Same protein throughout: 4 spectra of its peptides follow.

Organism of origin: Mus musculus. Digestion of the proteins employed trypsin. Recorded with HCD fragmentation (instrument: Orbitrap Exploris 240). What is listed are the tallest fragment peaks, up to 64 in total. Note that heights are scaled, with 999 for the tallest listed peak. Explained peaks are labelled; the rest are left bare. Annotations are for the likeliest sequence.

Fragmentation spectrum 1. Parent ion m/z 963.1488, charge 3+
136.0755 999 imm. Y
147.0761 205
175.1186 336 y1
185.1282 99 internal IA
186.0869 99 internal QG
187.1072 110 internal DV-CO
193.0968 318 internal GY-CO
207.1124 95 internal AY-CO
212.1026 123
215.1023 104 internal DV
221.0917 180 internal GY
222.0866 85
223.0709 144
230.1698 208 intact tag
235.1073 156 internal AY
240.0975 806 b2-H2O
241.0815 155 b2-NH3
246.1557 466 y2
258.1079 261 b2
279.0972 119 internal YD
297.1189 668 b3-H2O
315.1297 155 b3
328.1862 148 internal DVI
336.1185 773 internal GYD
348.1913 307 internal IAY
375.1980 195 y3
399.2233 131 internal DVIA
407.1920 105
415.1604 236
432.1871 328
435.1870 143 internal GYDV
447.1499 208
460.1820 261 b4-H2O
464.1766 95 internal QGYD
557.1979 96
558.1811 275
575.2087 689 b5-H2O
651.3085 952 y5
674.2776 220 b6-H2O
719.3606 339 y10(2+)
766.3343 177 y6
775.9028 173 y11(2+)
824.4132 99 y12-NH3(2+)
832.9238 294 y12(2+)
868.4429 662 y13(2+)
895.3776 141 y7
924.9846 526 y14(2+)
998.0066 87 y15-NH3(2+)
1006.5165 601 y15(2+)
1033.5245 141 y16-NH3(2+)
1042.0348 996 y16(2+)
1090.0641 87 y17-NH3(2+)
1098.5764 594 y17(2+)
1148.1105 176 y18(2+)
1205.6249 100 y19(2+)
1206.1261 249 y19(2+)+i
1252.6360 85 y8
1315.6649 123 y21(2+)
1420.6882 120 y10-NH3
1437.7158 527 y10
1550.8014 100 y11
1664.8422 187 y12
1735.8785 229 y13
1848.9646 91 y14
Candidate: EQGYDVIAYLANIGQK(tmt)EDFEEAR
Reliability: 99%

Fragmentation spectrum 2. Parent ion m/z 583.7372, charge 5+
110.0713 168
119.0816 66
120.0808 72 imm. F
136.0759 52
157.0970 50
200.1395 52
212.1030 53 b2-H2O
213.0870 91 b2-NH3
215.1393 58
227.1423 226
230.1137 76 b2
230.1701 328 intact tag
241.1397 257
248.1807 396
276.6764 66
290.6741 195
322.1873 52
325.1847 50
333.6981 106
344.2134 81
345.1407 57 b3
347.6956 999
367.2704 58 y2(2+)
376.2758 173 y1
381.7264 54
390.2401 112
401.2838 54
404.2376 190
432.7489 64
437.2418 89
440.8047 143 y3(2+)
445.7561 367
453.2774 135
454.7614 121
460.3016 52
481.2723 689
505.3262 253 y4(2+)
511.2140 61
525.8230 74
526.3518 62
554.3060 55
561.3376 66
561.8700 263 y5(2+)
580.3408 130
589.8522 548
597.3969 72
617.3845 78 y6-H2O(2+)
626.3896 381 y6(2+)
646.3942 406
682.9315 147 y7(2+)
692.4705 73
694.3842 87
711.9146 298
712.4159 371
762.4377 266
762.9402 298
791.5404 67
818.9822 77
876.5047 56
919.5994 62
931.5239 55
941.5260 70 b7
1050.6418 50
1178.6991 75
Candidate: TQDPAK(tmt)APNSPDVLEIEFK(tmt)K(tmt)
Reliability: 99%

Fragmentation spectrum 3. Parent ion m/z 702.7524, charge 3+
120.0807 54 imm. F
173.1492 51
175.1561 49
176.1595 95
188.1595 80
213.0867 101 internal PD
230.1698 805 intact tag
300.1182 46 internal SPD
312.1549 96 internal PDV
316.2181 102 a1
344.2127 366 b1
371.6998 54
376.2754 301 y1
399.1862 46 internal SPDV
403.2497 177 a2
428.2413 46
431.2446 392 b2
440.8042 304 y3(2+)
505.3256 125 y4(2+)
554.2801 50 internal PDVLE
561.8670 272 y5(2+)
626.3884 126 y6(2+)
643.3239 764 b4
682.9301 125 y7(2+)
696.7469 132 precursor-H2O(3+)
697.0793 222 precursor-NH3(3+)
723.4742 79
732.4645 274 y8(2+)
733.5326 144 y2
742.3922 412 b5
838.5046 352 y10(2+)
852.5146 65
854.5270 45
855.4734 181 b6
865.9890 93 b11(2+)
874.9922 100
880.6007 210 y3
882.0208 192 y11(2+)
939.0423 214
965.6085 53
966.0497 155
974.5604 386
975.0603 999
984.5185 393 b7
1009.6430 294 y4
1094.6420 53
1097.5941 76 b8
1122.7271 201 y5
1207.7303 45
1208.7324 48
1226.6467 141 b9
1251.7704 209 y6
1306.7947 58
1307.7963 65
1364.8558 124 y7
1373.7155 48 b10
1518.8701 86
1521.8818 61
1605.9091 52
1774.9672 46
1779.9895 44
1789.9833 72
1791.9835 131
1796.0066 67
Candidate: (tmt)-NSPDVLEIEFK(tmt)K(tmt)
Reliability: 99%

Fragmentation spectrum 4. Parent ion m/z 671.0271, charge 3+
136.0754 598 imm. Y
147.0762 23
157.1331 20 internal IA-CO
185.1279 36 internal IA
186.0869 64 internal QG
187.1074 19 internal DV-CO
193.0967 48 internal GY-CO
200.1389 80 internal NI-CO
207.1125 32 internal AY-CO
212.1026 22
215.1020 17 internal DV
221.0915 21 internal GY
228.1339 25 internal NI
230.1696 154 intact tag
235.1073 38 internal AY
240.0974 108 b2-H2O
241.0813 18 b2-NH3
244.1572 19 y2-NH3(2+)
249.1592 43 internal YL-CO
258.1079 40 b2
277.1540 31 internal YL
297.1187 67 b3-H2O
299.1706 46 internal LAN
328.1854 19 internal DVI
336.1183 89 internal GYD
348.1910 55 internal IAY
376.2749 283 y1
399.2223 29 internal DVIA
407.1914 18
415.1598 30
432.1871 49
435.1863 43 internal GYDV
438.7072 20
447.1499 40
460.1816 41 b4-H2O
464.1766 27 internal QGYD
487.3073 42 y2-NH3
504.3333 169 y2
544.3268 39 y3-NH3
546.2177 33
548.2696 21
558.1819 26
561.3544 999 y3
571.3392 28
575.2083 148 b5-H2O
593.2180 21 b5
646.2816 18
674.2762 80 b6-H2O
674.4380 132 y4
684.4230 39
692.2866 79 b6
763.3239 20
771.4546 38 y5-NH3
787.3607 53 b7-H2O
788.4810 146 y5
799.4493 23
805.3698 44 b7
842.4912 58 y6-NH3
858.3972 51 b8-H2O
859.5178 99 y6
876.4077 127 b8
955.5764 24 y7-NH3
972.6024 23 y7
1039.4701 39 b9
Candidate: EQGYDVIAYLANIGQK(tmt)
Reliability: 99%

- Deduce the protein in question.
  Argininosuccinate synthase (Ass1, P16460).

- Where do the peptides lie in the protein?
  EQGYDVIAYLANIGQK (26-41), EQGYDVIAYLANIGQKEDFEEAR (26-48), TQDPAKAPNSPDVLEIEFKK (210-229), NSPDVLEIEFKK (218-229).

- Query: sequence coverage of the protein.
  10% coverage, from 43 of 412 residues.